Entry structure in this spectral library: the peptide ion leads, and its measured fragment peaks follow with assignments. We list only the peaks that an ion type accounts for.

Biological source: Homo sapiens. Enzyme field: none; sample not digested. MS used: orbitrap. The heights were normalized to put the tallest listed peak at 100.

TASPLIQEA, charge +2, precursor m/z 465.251
74.061 11 a1
84.045 25 immonium E-H2O
86.097 100 immonium L/I
90.055 31 y1
101.072 26 immonium Q
102.056 26 immonium E
145.097 22 a2
155.081 4 b2-H2O
173.093 18 b2
201.087 59 y2-H2O
219.097 3 y2
260.126 3 b3
298.177 13 internal-SPL
324.229 8 internal-PLI
329.146 17 y3-H2O
339.165 4 b4-H2O
347.157 3 y3
357.178 4 b4
411.258 4 internal-SPLI
442.265 4 a5
452.247 5 b5-H2O
470.259 24 b5
565.340 7 b6-H2O
583.348 3 b6
Probability correct: 0.99

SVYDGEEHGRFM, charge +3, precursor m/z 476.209
102.055 3 immonium E
110.072 7 immonium H
120.081 11 immonium F
136.076 39 immonium Y
150.059 2 y1
159.113 100 a2
187.072 3 internal-GE
187.108 14 b2
251.103 6 internal-YD-CO
279.098 6 internal-YD
297.128 2 y2
302.099 2 internal-DGE
336.119 4 internal-YDG
379.675 2 y6-H2O²⁺
465.163 2 internal-YDGE
472.702 4 y8-H2O²⁺
510.250 22 y4
611.754 3 y10-H2O²⁺
647.309 28 y5
758.341 2 y6-H2O
776.351 13 y6
905.398 1 y7
962.415 28 y8
1077.444 19 y9
1240.505 18 y10
Probability correct: 0.99

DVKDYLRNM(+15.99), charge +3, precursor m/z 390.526
84.082 53 immonium K-NH3
86.097 100 immonium L/I
88.040 24 a1
102.056 7 y1-CH4SO
112.087 5 immonium R-NH3
136.076 38 immonium Y
166.051 25 y1
187.108 85 a2
215.103 9 b2
244.129 6 internal-KD
263.071 5 y2-NH3
325.183 4 b3-H2O
372.199 34 y3-CH4SO
407.194 7 internal-KDY
436.198 51 y3
440.217 6 b4-H2O
458.223 16 b4
485.285 10 y4-CH4SO
532.256 6 y4-NH3
548.286 9 internal-DYLR
549.280 17 y4
593.290 6 a5
621.290 16 b5
648.347 5 y5-CH4SO
712.344 5 y5
763.377 6 y6-CH4SO
827.372 8 y6
890.477 11 b7
955.465 5 y7
1169.565 23 p
Probability correct: 0.99